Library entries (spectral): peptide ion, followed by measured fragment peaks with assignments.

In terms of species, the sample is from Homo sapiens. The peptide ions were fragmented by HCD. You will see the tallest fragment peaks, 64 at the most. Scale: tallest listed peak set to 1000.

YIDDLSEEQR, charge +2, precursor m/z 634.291
peak(110.071, 57)
peak(119.049, 18)
peak(120.081, 10)
peak(129.102, 37)
peak(136.075, 597) "Imm-Y"
peak(147.112, 16)
peak(158.092, 13) "y1-NH3"
peak(175.119, 58) "y1"
peak(201.123, 21) "internal LS"
peak(204.138, 15)
peak(226.118, 10)
peak(227.102, 15)
peak(229.118, 24) "internal ID"
peak(249.159, 824) "a2"
peak(277.154, 128) "b2"
peak(286.150, 25) "y2-NH3"
peak(294.181, 41)
peak(301.150, 18)
peak(303.177, 123) "y2"
peak(317.222, 13)
peak(344.144, 83) "internal IDD"
peak(345.217, 10)
peak(385.176, 15)
peak(392.180, 40) "b3"
peak(399.173, 10)
peak(413.167, 12)
peak(432.219, 65) "y3"
peak(461.200, 12)
peak(462.189, 11)
peak(507.208, 67) "b4"
peak(512.222, 10)
peak(544.245, 10)
peak(561.262, 73) "y4"
peak(592.296, 15)
peak(630.283, 11) "y5-H2O"
peak(631.264, 15) "y5-NH3"
peak(632.284, 11)
peak(637.318, 10)
peak(648.293, 347) "y5"
peak(660.285, 27)
peak(743.364, 11) "y6-H2O"
peak(744.357, 10) "y6-NH3"
peak(761.376, 269) "y6"
peak(769.349, 11)
peak(797.340, 20)
peak(859.377, 16) "y7-NH3"
peak(868.403, 15)
peak(876.403, 210) "y7"
peak(967.484, 16)
peak(968.469, 11)
peak(973.421, 54) "y8-H2O"
peak(991.430, 1000) "y8"
peak(1001.420, 11)
peak(1104.513, 81) "y9"
Probability: 99%

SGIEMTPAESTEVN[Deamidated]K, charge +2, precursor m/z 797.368
peak(129.102, 61) "y1-H2O"
peak(143.117, 17)
peak(147.112, 27) "y1"
peak(227.103, 17)
peak(230.149, 24) "a3"
peak(233.095, 57) "internal MT"
peak(240.133, 17) "b3-H2O"
peak(243.134, 73) "internal IE"
peak(258.145, 179) "b3"
peak(261.089, 22) "internal EM"
peak(262.139, 49) "y2"
peak(295.012, 22)
peak(296.159, 54)
peak(298.140, 52) "internal PAE"
peak(300.154, 18) "internal GIE"
peak(326.114, 18)
peak(344.124, 46)
peak(359.190, 47) "a4"
peak(361.207, 24) "y3"
peak(369.176, 61) "b4-H2O"
peak(387.138, 18)
peak(387.186, 174) "b4"
peak(397.208, 21)
peak(406.210, 43)
peak(425.202, 60)
peak(442.230, 64)
peak(470.164, 17)
peak(470.224, 49)
peak(488.172, 22)
peak(488.238, 95) "y9²⁺"
peak(490.238, 74)
peak(518.226, 52) "b5"
peak(538.755, 23) "y10²⁺"
peak(543.275, 25)
peak(574.269, 18) "y5-NH3"
peak(583.254, 18)
peak(591.286, 78)
peak(595.278, 26) "y11-H2O²⁺"
peak(601.261, 68) "b6-H2O"
peak(615.259, 57) "internal PAESTE"
peak(619.279, 80) "b6"
peak(636.835, 27)
peak(647.828, 49)
peak(658.792, 26)
peak(678.324, 80) "y6"
peak(680.803, 113)
peak(714.329, 27)
peak(748.381, 18)
peak(748.883, 47)
peak(788.361, 56) "parent-H2O²⁺"
peak(794.321, 17)
peak(807.374, 54) "y7"
peak(829.351, 64)
peak(878.412, 21) "y8"
peak(930.401, 22)
peak(974.473, 27)
peak(975.460, 1000) "y9"
peak(1032.494, 20)
peak(1076.506, 322) "y10"
peak(1189.548, 19) "y11-H2O"
peak(1207.547, 208) "y11"
peak(1318.591, 18) "y12-H2O"
peak(1336.587, 84) "y12"
peak(1596.794, 18)
Probability: 99%

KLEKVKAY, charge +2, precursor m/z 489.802
peak(101.108, 38) "a1"
peak(104.070, 52)
peak(110.071, 29)
peak(122.081, 51)
peak(129.102, 1000)
peak(130.049, 25)
peak(132.102, 29)
peak(134.081, 32)
peak(136.076, 141) "Imm-Y"
peak(147.075, 43)
peak(165.055, 49)
peak(182.081, 272) "y1"
peak(197.165, 114)
peak(200.138, 40) "internal KA"
peak(207.113, 31)
peak(213.122, 24)
peak(214.192, 36) "a2"
peak(224.174, 37) "b2-H2O"
peak(225.160, 27) "b2-NH3"
peak(228.169, 59) "internal KV"
peak(240.133, 54)
peak(242.187, 61) "b2"
peak(253.118, 207) "y2"
peak(329.186, 30)
peak(339.202, 32) "internal EKV-H2O"
peak(355.235, 41) "b6-NH3²⁺"
peak(356.268, 35) "internal KVK"
peak(357.215, 84) "internal EKV"
peak(363.749, 43) "b6²⁺"
peak(371.227, 76) "b3"
peak(381.213, 174) "y3"
peak(381.747, 33)
peak(385.269, 27)
peak(390.259, 67) "b7-H2O²⁺"
peak(390.752, 98) "b7-NH3²⁺"
peak(399.265, 198) "b7²⁺"
peak(408.270, 53)
peak(408.709, 30)
peak(411.953, 29)
peak(426.256, 26)
peak(429.873, 30)
peak(465.844, 26)
peak(466.806, 24)
peak(467.300, 43)
peak(470.299, 91) "internal LEKV"
peak(472.211, 58)
peak(472.258, 28)
peak(480.285, 59) "y4"
peak(481.289, 236) "parent-NH3²⁺"
peak(494.773, 29)
peak(499.324, 51) "b4"
peak(538.336, 64)
peak(556.349, 68)
peak(580.383, 50) "b5-H2O"
peak(598.392, 141) "b5"
peak(608.374, 108) "y5"
peak(651.414, 30)
peak(669.429, 129)
peak(719.414, 43) "y6-H2O"
peak(726.488, 65) "b6"
peak(737.418, 279) "y6"
peak(797.536, 40)
peak(815.533, 41)
peak(850.502, 235) "y7"
Probability: 99%

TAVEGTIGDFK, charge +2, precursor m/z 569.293
peak(101.071, 132)
peak(102.055, 34) "Imm-E"
peak(110.071, 103)
peak(120.081, 191) "Imm-F"
peak(129.102, 207) "y1-H2O"
peak(130.086, 88) "y1-NH3"
peak(136.075, 68)
peak(143.117, 101) "internal AV-CO"
peak(145.097, 872) "a2"
peak(147.113, 148) "y1"
peak(167.081, 38)
peak(171.112, 78) "internal AV"
peak(173.092, 1000) "b2"
peak(173.128, 55)
peak(175.118, 148)
peak(181.072, 35)
peak(185.092, 73)
peak(197.128, 38)
peak(201.123, 225) "internal VE-CO"
peak(215.084, 46)
peak(227.138, 81)
peak(229.118, 185) "internal VE"
peak(230.127, 60)
peak(243.638, 44)
peak(248.139, 43)
peak(254.149, 70) "b3-H2O"
peak(270.108, 46) "internal EGT-H2O"
peak(272.159, 133) "b3"
peak(276.170, 47) "y2-H2O"
peak(286.138, 55) "internal VEG"
peak(288.119, 36) "internal EGT"
peak(294.181, 354) "y2"
peak(355.196, 40)
peak(357.249, 51)
peak(359.239, 49)
peak(383.193, 50) "b4-H2O"
peak(387.186, 46) "internal VEGT"
peak(401.233, 49)
peak(409.208, 82) "y3"
peak(426.200, 33)
peak(458.767, 85)
peak(466.228, 273) "y4"
peak(498.265, 55)
peak(516.275, 54)
peak(555.238, 50)
peak(561.307, 44) "y5-H2O"
peak(573.256, 48)
peak(579.314, 114) "y5"
peak(589.328, 52)
peak(635.384, 48)
peak(645.370, 80)
peak(680.357, 58) "y6"
peak(701.392, 42)
peak(719.368, 43) "y7-H2O"
peak(729.385, 39)
peak(737.381, 469) "y7"
peak(761.415, 113)
peak(785.412, 36)
peak(830.409, 36)
peak(831.417, 37)
peak(848.412, 164) "y8-H2O"
peak(860.484, 81)
peak(866.423, 373) "y8"
peak(965.490, 222) "y9"
Probability: 99%

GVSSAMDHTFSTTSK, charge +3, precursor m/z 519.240
peak(110.071, 115) "Imm-H"
peak(129.066, 31)
peak(129.102, 1000) "a2"
peak(130.086, 66) "y1-NH3"
peak(147.076, 44) "internal SS-CO"
peak(147.113, 101) "y1"
peak(149.045, 42)
peak(157.061, 67) "internal SS-H2O"
peak(157.097, 232) "b2"
peak(167.055, 85)
peak(174.087, 36)
peak(175.071, 40) "internal SS"
peak(199.108, 33)
peak(202.082, 41)
peak(216.133, 39) "a3"
peak(228.097, 118) "internal SSA-H2O"
peak(230.113, 29)
peak(234.144, 126) "y2"
peak(239.093, 35)
peak(244.128, 34) "b3"
peak(246.108, 80) "internal SSA"
peak(253.093, 28) "internal DH"
peak(294.182, 27)
peak(299.061, 468)
peak(301.149, 33)
peak(313.024, 55)
peak(335.195, 57) "y3"
peak(344.976, 77)
peak(359.026, 68)
peak(415.036, 90)
peak(436.242, 30) "y4"
peak(445.722, 39) "y8-H2O²⁺"
peak(446.216, 32) "y8-NH3²⁺"
peak(454.727, 83) "y8²⁺"
peak(503.237, 35) "y9-H2O²⁺"
peak(512.237, 57) "y9²⁺"
peak(523.271, 68) "y5"
peak(568.759, 30) "y10-H2O²⁺"
peak(569.257, 30) "y10-H2O²⁺ M+1"
peak(577.761, 86) "y10²⁺"
peak(586.825, 40)
peak(591.288, 36)
peak(601.243, 28)
peak(604.270, 41) "y11-H2O²⁺"
peak(613.278, 140) "y11²⁺"
peak(629.228, 41)
peak(635.346, 39)
peak(647.789, 42) "y12-H2O²⁺"
peak(656.793, 117) "y12²⁺"
peak(660.284, 28)
peak(670.339, 108) "y6"
peak(682.300, 61)
peak(691.305, 139) "y13-H2O²⁺"
peak(700.310, 460) "y13²⁺"
peak(730.279, 37)
peak(738.360, 184)
peak(771.385, 135) "y7"
peak(772.399, 57)
peak(837.427, 82)
peak(859.340, 32)
peak(877.361, 28)
peak(908.445, 101) "y8"
peak(1023.476, 94) "y9"
peak(1154.512, 39) "y10"
Probability: 99%